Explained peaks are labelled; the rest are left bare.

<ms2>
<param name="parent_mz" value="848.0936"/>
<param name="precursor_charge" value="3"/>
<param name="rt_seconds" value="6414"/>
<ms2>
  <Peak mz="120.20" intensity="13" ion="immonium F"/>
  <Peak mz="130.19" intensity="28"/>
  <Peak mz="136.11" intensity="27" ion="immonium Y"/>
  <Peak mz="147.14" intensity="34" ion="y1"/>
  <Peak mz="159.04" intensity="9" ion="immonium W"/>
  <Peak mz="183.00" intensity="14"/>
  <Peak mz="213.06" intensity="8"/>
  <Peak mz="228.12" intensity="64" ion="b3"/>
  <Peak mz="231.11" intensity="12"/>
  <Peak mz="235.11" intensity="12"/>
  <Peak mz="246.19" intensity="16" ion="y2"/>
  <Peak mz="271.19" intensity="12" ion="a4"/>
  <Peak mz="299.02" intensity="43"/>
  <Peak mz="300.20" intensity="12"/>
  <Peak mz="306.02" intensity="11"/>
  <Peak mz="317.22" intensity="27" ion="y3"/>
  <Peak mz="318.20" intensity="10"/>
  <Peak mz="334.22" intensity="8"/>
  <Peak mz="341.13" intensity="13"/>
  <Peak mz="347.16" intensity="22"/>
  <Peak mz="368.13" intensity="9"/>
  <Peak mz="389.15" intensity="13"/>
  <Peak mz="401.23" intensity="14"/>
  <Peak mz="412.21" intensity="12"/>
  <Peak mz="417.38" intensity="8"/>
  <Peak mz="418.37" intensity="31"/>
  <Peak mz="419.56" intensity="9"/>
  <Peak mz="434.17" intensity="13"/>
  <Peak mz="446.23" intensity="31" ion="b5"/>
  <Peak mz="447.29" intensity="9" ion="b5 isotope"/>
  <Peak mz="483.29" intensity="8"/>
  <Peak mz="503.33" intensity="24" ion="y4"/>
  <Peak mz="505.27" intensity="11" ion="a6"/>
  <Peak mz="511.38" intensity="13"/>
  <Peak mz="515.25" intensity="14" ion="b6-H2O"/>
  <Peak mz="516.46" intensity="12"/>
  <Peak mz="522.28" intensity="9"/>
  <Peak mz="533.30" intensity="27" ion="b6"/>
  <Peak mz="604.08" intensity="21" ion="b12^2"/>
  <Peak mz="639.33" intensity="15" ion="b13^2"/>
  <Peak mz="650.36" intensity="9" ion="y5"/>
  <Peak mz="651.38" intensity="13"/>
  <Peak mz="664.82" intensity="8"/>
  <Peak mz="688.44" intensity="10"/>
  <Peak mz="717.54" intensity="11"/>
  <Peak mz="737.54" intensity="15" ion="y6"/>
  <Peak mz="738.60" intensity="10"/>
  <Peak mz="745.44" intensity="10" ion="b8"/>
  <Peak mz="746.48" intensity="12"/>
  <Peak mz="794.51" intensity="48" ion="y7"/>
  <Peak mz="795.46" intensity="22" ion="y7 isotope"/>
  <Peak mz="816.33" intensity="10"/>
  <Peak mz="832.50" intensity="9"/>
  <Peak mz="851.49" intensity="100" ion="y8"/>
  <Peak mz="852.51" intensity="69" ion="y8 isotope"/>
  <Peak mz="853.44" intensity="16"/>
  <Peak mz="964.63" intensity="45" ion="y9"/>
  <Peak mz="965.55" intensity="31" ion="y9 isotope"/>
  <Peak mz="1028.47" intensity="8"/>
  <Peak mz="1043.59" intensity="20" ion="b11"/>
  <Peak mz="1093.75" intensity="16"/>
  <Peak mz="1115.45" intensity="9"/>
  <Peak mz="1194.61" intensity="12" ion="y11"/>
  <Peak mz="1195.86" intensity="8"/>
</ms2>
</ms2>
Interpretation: GAVAFSPDQAVYAATELGGSFWAVK, 99%
Chemical formula: C118H172N28O35
Precursor error: +2.0 ppm
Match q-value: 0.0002
Source protein: Succinate--CoA ligase [ADP-forming] subunit beta (mtkA, A0A1S1P402)
Protein positions: 22-46
Organism: Methylorubrum extorquens
Observed mass: 2541.259 Da
Order not fixed by the main ion series: G1-V3, A4-F5, P7-D8, Q9-V11, T15-E16

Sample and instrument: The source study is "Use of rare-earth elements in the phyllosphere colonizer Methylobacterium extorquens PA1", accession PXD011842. The analysed material came from Methylorubrum extorquens PA1. Sample details: strain: PA1; material: bacterial cells. The enzyme used for digestion was trypsin. Peptides were fragmented with HCD and the spectra were recorded on Orbitrap Fusion. The fragment scans are low resolution (about ±0.5 m/z).